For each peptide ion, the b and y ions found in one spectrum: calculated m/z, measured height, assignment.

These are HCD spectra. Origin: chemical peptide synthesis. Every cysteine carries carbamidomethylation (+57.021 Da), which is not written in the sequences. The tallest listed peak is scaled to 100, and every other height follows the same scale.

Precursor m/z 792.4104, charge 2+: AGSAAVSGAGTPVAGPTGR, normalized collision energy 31
175.119 5 y1
216.098 6 b3
232.140 3 y2
287.135 15 b4
358.172 44 b5
430.241 7 y4
457.241 15 b6
487.262 20 y5
544.273 7 b7
558.299 14 y6
601.294 3 b8
672.331 6 b9
728.381 2 y17++
729.353 4 b10
754.421 55 y8
830.400 4 b11
855.468 10 y9
912.490 43 y10
983.527 15 y11
1040.548 45 y12
1127.580 100 y13
1226.649 30 y14
1297.686 6 y15

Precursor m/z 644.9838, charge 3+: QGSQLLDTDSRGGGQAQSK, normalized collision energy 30
147.113 11 y1
186.087 21 b2
234.145 15 y2
273.119 13 b3
362.203 2 y3
401.178 3 b4
433.241 2 y4
488.252 57 y10++
514.262 2 b5
545.765 9 y11++
596.289 34 y12++
653.803 78 y13++
710.345 100 y14++
732.363 3 y8
766.887 42 y15++
830.916 9 y16++
874.432 15 y17++
893.919 3 b18++
902.943 13 y18++
958.448 3 b9
1191.571 2 y12

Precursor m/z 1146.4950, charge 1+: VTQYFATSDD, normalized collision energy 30
201.123 20 b2
249.072 28 y2
329.182 100 b3
336.104 27 y3
437.151 45 y4
492.245 98 b4
508.189 31 y5
639.314 36 b5
655.257 27 y6
710.351 28 b6
818.320 18 y7

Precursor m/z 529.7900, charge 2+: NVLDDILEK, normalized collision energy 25
147.113 2 y1
214.119 34 b2
276.155 3 y2
327.203 5 b3
389.239 4 y3
423.234 2 y7++
442.230 1 b4
472.769 2 y8++
502.324 3 y4
557.257 1 b5
617.350 4 y5
670.341 1 b6
732.377 23 y6
783.425 1 b7
845.461 100 y7
912.467 1 b8
944.530 1 y8

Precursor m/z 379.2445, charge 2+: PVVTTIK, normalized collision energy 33
147.113 55 y1
197.128 69 b2
260.197 35 y2
296.197 22 b3
361.245 31 y3
397.245 19 b4
462.292 42 y4
498.292 6 b5
561.361 100 y5
660.429 60 y6

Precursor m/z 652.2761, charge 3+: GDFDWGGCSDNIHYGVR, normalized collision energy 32
173.056 17 b2
175.119 43 y1
274.187 6 y2
316.169 9 y5++
320.124 13 b3
331.209 47 y3
429.733 10 y7++
435.151 22 b4
487.246 7 y8++
494.272 73 y4
530.762 14 y9++
610.777 18 y10++
621.230 11 b5
631.331 100 y5
639.288 32 y11++
667.799 100 y12++
678.252 5 b6
744.415 25 y6
760.839 37 y13++
818.352 16 y14++
841.320 9 b15++
858.458 28 y7
973.485 21 y8
1060.517 40 y9
1220.548 8 y10
1277.569 8 y11
1334.591 18 y12

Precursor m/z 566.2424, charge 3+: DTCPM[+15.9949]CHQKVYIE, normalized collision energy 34
148.060 48 y1
217.082 100 b2
261.145 31 y2
377.113 4 b3
424.208 5 y3
523.276 1 y4
538.763 2 y8++
612.281 3 y9++
651.371 4 y5
660.807 18 y10++
740.823 4 y11++
779.430 1 y6
916.489 1 y7
1076.519 2 y8

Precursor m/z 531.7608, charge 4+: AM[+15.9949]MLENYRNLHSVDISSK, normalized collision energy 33
147.113 59 y1
219.080 50 b2
234.145 27 y2
321.177 38 y3
350.120 6 b3
434.261 44 y4
436.727 19 y8++
493.269 12 y9++
511.599 10 y13+++
549.288 47 y5
550.291 13 y10++
554.613 22 y14+++
592.308 47 y15+++
628.341 11 y11++
635.988 100 y16+++
648.356 39 y6
685.000 8 y17+++
709.873 11 y12++
735.388 69 y7
766.894 22 y13++
831.416 52 y14++
872.447 21 y8
887.958 22 y15++

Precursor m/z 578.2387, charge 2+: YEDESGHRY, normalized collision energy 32
182.081 1 y1
266.635 1 y4++
293.113 29 b2
310.151 3 y5++
338.182 9 y2
374.672 2 y6++
408.140 16 b3
432.186 13 y7++
475.241 8 y3
487.702 20 b8++
496.707 17 y8++
532.263 22 y4
537.183 2 b4
619.295 48 y5
624.215 1 b5
748.337 33 y6
818.295 1 b7
863.364 100 y7
974.396 8 b8
992.407 33 y8

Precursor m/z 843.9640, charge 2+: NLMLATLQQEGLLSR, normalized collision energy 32
175.119 15 y1
228.134 69 b2
262.151 19 y2
359.175 100 b3
375.235 17 y3
472.259 13 b4
488.319 4 y4
543.296 5 b5
545.341 25 y5
644.344 3 b6
674.383 16 y6
802.442 29 y7
930.500 55 y8
1043.584 41 y9
1144.632 70 y10
1199.609 5 b11
1215.669 89 y11
1328.753 50 y12
1459.794 15 y13

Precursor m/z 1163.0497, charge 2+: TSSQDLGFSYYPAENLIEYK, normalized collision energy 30
147.113 6 y1
189.087 9 b2
310.176 22 y2
404.178 6 b4
439.219 16 y3
519.205 27 b5
552.303 24 y4
632.289 7 b6
665.387 15 y5
689.310 8 b7
779.430 18 y6
836.378 7 b8
908.472 9 y7
1076.562 100 y9
1086.474 5 b10
1239.626 39 y10
1402.689 20 y11
1489.721 41 y12
1636.789 14 y13
1693.811 25 y14

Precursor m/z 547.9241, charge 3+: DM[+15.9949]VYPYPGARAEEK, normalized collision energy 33
147.113 5 y1
263.070 82 b2
276.155 8 y2
362.138 29 b3
429.227 51 y8++
476.235 1 y4
510.759 18 y9++
525.201 2 b4
559.285 60 y10++
622.254 1 b5
640.817 41 y11++
690.351 5 y12++
703.373 1 y6
760.395 7 y7
857.448 100 y8
1020.511 12 y9
1117.564 16 y10

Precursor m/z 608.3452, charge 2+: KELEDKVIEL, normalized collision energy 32
132.102 38 y1
258.145 18 b2
371.229 28 b3
542.798 30 b9++
615.298 54 b5
743.393 56 b6
842.462 100 b7
955.546 91 b8
958.546 49 y8
1084.589 25 b9

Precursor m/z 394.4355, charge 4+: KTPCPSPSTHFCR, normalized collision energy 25
175.119 6 y1
230.150 7 b2
302.141 5 y7+++
310.142 11 y4++
335.150 4 y2
336.163 8 b6++
360.666 12 y5++
363.503 4 y9+++
404.182 12 y6++
452.708 100 y7++
482.218 15 y3
487.233 24 b4
496.224 13 y8++
544.751 13 y9++
619.277 10 y4
720.325 15 y5
807.357 13 y6
904.409 5 y7